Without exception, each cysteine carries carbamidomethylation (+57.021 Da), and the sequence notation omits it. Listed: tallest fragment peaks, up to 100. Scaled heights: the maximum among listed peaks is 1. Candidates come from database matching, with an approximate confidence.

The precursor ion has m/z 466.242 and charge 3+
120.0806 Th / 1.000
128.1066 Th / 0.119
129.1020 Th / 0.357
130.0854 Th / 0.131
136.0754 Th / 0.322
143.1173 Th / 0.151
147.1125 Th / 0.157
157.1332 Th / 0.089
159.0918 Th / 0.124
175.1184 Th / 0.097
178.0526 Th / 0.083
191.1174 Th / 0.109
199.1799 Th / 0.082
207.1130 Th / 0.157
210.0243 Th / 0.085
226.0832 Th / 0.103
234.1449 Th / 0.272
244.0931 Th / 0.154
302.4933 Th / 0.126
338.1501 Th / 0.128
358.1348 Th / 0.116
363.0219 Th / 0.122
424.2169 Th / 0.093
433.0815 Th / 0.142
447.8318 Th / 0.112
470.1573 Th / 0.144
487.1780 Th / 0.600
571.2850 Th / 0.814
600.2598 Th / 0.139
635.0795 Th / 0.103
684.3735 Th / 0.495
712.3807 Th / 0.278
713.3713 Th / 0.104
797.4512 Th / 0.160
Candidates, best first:
1) QDNEILIFW[Trp->Kynurenin]SK, probability 90%
Modified residues: oxidation to kynurenine on W9
Monoisotopic mass: 1395.7034 Da
Explained intensity: 69%
Bond coverage: 9 of 10
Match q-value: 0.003
Protein: C-reactive protein (CRP, P02741)
Organism: Homo sapiens
Annotated peaks: F immonium at 120.08, y_4 at 571.29, b_4 at 487.18, y_5 at 684.37, y_1-H2O at 129.10, y_2 at 234.14, y_6 at 797.45, y_1 at 147.11, b_2 at 244.09, b_4-NH3 at 470.16, b_5 at 600.26, y_1-NH3 at 130.09, internal FW[Trp->Kynurenin] at 338.15, W immonium at 159.09, b_3 at 358.13, b_2-H2O at 226.08, y_3 at 424.22

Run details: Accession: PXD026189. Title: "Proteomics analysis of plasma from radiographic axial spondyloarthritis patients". Species: Homo sapiens. Digested with trypsin. The spectra were recorded on Q Exactive HF.